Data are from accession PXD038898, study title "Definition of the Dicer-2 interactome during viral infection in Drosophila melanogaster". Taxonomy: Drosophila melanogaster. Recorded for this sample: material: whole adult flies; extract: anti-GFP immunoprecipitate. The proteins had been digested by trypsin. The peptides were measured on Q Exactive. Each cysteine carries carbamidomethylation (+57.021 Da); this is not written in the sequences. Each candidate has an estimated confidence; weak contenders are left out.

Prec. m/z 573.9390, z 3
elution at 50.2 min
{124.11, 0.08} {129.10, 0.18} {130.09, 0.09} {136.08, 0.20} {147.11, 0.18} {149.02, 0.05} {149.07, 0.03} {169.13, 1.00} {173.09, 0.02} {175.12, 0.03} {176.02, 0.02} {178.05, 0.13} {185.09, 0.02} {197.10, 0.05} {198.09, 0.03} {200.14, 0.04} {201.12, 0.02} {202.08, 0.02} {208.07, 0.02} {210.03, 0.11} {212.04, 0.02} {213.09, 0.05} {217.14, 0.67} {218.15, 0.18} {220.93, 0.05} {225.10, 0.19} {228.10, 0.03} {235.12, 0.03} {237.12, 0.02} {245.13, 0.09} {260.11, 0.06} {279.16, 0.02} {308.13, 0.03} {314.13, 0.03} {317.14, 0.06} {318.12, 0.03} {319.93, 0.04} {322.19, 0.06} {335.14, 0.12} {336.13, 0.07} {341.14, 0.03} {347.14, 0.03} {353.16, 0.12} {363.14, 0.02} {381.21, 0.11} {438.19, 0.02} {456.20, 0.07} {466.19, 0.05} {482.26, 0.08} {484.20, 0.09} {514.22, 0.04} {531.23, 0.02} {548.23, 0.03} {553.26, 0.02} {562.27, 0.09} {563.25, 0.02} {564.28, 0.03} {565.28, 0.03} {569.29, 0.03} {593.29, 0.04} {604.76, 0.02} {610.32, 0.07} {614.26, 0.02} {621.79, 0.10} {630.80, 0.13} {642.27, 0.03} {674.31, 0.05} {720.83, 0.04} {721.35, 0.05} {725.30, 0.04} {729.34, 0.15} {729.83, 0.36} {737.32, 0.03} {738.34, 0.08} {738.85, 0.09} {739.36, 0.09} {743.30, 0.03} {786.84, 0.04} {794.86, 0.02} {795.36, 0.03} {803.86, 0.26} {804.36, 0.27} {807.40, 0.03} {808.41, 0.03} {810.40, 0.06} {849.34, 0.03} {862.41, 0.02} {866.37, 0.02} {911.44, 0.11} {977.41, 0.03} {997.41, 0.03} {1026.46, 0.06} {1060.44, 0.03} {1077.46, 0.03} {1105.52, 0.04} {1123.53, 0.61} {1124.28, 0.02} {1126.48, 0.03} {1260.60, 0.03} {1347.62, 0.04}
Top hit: LMQSHPDTAEQTYAK, 99%
Modified residues: none
Calculated mass: 1718.7934 Da
Mass error: +1.0 ppm
Protein's organism: Drosophila melanogaster
Measured neutral mass: 1718.795 Da
Stretches of unproven order: none
What each peak is:
- y1+, 147.11
- y2+, 218.15
- y3+, 381.21
- y4+, 482.26
- y5+, 610.32
- y6+, 739.36
- y7+, 810.40
- y8+, 911.44
- y9+, 1026.46
- y10+, 1123.53
- y10++, 562.27
- y11+, 1260.60
- y11++, 630.80
- y12+, 1347.62
- y12++, 674.31
- y13++, 738.34
- y14++, 803.86
- b2+, 245.13
- y1-H2O+, 129.10
- y1-NH3+, 130.09
- y2-H2O+, 200.14
- y2-NH3+, 201.12
- y5-NH3+, 593.29
- y6-H2O+, 721.35
- y10-H2O+, 1105.52
- y10-H2O++, 553.26
- y11-H2O++, 621.79
- y13-H2O++, 729.34
- y13-NH3++, 729.83
- y14-H2O++, 794.86
- y14-NH3++, 795.36
- a2+, 217.14
- int. TA, 173.09
- int. PD-CO, 185.09
- int. SH-CO, 197.10
- int. PD, 213.09
- int. SH, 225.10
- int. HP, 235.12
- int. MQ, 260.11
- int. PDT, 314.13
- int. QSH-H2O, 335.14
- int. MQS, 347.14
- int. QSH, 353.16
- int. MQSH, 484.20
- int. PDTAE, 514.22
- int. PDTAEQ, 642.27
- Imm-Y, 136.08
- y13++ iso1, 738.85
- y14++ iso1, 804.36